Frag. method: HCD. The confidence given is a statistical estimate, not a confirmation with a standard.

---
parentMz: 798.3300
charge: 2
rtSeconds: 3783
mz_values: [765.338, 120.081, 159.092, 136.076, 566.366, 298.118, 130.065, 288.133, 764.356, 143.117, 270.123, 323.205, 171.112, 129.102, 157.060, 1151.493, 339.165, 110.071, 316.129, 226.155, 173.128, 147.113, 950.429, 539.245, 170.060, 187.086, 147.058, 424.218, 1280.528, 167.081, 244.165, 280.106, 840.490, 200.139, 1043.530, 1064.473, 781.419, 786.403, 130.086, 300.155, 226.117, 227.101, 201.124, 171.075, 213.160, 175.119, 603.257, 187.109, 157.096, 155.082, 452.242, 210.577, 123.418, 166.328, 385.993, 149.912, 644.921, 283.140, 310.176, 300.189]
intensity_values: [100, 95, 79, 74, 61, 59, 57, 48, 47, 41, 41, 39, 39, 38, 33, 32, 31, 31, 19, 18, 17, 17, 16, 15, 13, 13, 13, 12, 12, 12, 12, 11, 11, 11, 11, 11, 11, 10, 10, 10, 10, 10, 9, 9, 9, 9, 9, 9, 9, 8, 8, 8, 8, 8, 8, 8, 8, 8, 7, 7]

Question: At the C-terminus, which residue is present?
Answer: Lysine, written K.

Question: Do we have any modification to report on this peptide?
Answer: Yes. To report: deamidation on N10.

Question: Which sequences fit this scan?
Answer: EWESNGQPEN[Deamidated]NYK
Certainty: highly likely, 95%
Other possibilities: none found

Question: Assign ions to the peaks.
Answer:
y6: 765.34
imm. W: 159.09
imm. Y: 136.08
b2-H2O: 298.12
a2: 288.13
y1-H2O: 129.10
y10: 1151.49
b2: 316.13
y1: 147.11
y8: 950.43
y4: 539.25
y3: 424.22
y11: 1280.53
y9: 1064.47
y1-NH3: 130.09
GQP internal: 283.14
y2: 310.18